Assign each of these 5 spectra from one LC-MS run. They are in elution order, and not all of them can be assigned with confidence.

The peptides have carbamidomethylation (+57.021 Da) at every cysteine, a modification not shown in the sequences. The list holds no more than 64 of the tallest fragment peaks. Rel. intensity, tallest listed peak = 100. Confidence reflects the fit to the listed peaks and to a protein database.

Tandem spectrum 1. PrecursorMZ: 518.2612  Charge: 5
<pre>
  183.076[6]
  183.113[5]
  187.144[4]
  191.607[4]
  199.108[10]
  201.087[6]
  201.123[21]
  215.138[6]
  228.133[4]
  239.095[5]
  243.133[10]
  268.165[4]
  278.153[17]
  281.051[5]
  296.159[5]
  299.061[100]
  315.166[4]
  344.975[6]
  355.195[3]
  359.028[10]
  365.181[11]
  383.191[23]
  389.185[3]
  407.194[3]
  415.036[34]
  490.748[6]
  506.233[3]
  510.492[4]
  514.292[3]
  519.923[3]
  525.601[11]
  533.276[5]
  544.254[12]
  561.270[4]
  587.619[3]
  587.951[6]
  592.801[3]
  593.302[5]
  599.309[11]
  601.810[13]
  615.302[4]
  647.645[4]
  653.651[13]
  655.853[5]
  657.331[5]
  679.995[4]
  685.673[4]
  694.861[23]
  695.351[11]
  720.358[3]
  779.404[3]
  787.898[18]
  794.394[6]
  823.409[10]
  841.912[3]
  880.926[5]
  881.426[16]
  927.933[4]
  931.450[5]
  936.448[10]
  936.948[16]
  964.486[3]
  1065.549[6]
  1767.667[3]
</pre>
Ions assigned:
278.153 y(2)
407.194 y(3)
544.254 y(4)
657.331 y(5)
794.394 y(6)
964.486 y(8)
1065.549 y(9)
533.276 y(9)^2
601.810 y(10)^2
694.861 y(12)^2
787.898 y(13)^2
525.601 y(13)^3
823.409 y(14)^2
880.926 y(15)^2
587.619 y(15)^3
931.450 y(16)^2
653.651 y(17)^3
201.087 b(2)
514.292 b(5)
389.185 y(3)-H2O
592.801 y(10)-H2O^2
593.302 y(10)-NH3^2
183.076 b(2)-H2O
296.159 b(3)-H2O
383.191 b(4)-H2O
315.166 int(SIN)
587.951 y(15)^3 13C
881.426 y(15)^2 13C
Top hit: EALSINPTDAWSVHTVAHIHEMK via the M+1 peak, probability 85%
Elemental formula: C114H176N32O35S | Cleavages seen: 16 of 22 | Precursor neutral mass: 2586.270 Da (M+1 peak) | Order not fixed by the main ion series: E1-A2, L3-I5, S12-V13, V16-A17, M22-K23

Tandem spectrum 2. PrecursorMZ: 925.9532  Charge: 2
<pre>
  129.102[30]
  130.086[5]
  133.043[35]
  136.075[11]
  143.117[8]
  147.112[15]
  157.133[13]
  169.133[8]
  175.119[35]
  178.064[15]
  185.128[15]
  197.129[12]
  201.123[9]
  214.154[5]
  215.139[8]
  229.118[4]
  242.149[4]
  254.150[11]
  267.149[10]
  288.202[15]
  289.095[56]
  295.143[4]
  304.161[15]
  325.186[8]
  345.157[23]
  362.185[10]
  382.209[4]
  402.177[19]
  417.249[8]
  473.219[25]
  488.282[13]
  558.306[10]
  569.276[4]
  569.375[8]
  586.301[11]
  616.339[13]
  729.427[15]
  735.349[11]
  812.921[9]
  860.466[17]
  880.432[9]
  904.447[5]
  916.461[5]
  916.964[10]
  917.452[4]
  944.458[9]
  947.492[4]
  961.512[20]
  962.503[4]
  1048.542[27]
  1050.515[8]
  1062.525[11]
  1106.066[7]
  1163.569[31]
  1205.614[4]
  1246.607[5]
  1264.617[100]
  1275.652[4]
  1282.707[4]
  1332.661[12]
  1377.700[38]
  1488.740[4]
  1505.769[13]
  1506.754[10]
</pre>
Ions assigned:
175.119 y(1)
304.161 y(2)
417.249 y(3)
488.282 y(4)
616.339 y(5)
729.427 y(6)
860.466 y(7)
961.512 y(8)
1048.542 y(9)
1163.569 y(10)
1264.617 y(11)
1377.700 y(12)
1505.769 y(13)
185.128 b(2)
345.157 b(3)
473.219 b(4)
586.301 b(5)
1246.607 y(11)-H2O
1488.740 y(13)-NH3
569.276 b(5)-NH3
157.133 a(2)
558.306 a(5)
916.461 precursor-H2O^2
197.129 int(IT-H2O)
214.154 int(QI-CO)
215.139 int(IT)
242.149 int(QI)
289.095 int(CQ)
402.177 int(LCQ)
133.043 C(cam) immonium
916.964 precursor-H2O^2 13C
Top hit: ALCQITDSTMLQAIER via the M+1 peak, probability 90%
Elemental formula: C76H132N22O27S2 | Cleavages seen: 14 of 15 | Precursor neutral mass: 1849.892 Da (M+1 peak) | Order not fixed by the main ion series: A1-L2

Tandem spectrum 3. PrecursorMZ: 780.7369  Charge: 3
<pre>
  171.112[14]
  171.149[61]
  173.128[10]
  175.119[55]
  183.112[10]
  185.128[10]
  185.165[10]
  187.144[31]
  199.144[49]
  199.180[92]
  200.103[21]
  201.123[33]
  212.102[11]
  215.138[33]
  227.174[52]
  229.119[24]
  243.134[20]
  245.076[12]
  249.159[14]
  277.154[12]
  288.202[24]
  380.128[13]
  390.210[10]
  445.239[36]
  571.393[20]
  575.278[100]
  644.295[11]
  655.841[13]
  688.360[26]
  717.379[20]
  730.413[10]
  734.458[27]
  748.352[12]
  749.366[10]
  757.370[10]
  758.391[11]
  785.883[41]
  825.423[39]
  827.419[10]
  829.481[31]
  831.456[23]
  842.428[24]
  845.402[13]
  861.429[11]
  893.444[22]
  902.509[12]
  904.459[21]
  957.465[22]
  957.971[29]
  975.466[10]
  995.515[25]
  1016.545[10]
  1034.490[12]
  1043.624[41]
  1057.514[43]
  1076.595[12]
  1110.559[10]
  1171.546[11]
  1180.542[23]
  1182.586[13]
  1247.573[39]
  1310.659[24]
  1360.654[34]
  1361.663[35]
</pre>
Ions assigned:
175.119 y(1)
575.278 y(5)
688.360 y(6)
825.423 y(7)
995.515 y(9)
1110.559 y(10)
1310.659 y(12)
655.841 y(12)^2
785.883 y(14)^2
842.428 y(15)^2
957.465 y(17)^2
227.174 b(2)
199.180 a(2)
957.971 y(17)^2 13C
Top hit: LIAQETIMESLDGLHLPESSR via the M+1 peak, probability 90%
Elemental formula: C100H167N27O35S | Cleavages seen: 11 of 20 | Precursor neutral mass: 2339.189 Da (M+1 peak) | Order not fixed by the main ion series: A3-Q4, E5-T6, M8-E9, S10-L11, G13-L14, P17-S20

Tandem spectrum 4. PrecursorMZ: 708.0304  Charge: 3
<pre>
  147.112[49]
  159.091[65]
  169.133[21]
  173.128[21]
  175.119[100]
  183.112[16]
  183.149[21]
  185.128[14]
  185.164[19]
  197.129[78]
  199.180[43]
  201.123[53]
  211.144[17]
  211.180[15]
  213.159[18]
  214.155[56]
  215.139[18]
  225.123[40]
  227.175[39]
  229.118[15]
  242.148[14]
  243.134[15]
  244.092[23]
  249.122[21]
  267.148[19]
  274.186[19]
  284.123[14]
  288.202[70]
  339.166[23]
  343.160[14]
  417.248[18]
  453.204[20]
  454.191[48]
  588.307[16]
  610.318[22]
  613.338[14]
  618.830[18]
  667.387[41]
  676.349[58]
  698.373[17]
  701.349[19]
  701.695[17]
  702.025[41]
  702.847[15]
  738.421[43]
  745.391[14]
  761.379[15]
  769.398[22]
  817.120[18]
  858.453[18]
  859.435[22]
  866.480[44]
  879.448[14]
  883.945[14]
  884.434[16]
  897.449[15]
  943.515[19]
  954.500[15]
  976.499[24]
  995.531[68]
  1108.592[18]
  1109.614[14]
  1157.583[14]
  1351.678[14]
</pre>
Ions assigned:
175.119 y(1)
288.202 y(2)
417.248 y(3)
667.387 y(5)
738.421 y(6)
866.480 y(7)
995.531 y(8)
1108.592 y(9)
618.830 y(10)^2
1351.678 y(11)
676.349 y(11)^2
769.398 y(12)^2
242.148 b(2)
610.318 y(10)-NH3^2
225.123 b(2)-NH3
339.166 b(3)-NH3
453.204 b(4)-H2O
454.191 b(4)-NH3
214.155 a(2)
701.695 precursor-H2O^3
702.025 precursor-NH3^3
201.123 int(DL-CO)
215.139 int(IE-CO)
229.118 int(DL)
243.134 int(IE)
244.092 int(DQ)
343.160 int(LND)
159.091 W immonium
Top hit: QLNDLWDQIEQAHLELR via the M+1 peak, probability 90%
Elemental formula: C93H145N27O30 | Cleavages seen: 12 of 16 | Precursor neutral mass: 2121.069 Da (M+1 peak) | Order not fixed by the main ion series: Q1-L2, N3-L5, H13-L14

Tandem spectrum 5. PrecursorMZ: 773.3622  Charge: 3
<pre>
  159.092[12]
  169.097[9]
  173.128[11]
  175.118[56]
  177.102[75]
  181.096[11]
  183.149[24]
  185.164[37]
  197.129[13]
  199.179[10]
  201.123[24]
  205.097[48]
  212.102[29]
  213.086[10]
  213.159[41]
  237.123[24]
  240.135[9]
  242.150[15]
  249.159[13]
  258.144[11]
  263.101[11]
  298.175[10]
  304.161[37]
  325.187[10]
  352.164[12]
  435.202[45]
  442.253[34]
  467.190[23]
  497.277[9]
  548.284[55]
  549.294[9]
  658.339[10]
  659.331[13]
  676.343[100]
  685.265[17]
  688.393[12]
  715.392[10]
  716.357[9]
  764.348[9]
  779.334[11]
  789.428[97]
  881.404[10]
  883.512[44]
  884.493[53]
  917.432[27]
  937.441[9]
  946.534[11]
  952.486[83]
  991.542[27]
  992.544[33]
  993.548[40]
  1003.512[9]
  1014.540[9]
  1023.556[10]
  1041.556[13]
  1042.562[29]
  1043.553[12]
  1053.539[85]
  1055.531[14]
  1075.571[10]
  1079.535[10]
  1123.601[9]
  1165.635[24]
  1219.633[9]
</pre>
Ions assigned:
175.118 y(1)
304.161 y(2)
435.202 y(3)
548.284 y(4)
676.343 y(5)
789.428 y(6)
952.486 y(7)
1053.539 y(8)
205.097 b(2)
352.164 b(3)
467.190 b(4)
779.334 b(7)
658.339 y(5)-H2O
917.432 y(15)-H2O^2
177.102 a(2)
212.102 int(PN)
213.086 int(DP)
242.150 int(LQ)
263.101 int(FD)
Top hit: GFFDPNTEEN[Deamidated]LTYLQLMER, probability 50%; alternatively GFFDPNTEENLTYLQLMER via the M+1 peak, probability 35%; alternatively GFFDPN[Deamidated]TEENLTYLQLMER, probability 15%
Precursor neutral mass: 2317.065 Da

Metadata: Source species: Homo sapiens. Experimental condition: material: colon mucosal biopsy (sigmoid colon); clinical group: healthy; treatment: formalin-fixed paraffin-embedded; time: 0 min before stabilization; method: label-free nanoLC-MS/MS, Q Exactive Plus, positive HCD. The sample was digested using trypsin. The technique used to fragment the peptides was HCD.